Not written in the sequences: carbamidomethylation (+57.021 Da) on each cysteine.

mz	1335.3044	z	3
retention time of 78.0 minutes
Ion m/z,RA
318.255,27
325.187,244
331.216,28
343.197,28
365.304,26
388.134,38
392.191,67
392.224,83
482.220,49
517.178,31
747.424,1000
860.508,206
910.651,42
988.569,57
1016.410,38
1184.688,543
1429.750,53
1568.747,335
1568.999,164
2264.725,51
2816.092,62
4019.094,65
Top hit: EAGIEEEEEEVIEKEIM(ox)NLDTEDEPVQIPSTTTLK - tentative, 60%
Precursor neutral mass: 4002.891 Da
What each peak is:
internal PVQ	325.187
internal EEE	388.134
b5-H2O	482.220
internal EEEE	517.178
y7	747.424
y8	860.508
y9	988.569
b9	1016.410
y11	1184.688

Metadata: Species sampled: Schistosoma mansoni. The sample: material: esophageal fragment; time: adult, 45 days after mouse infection. Cleaved with trypsin.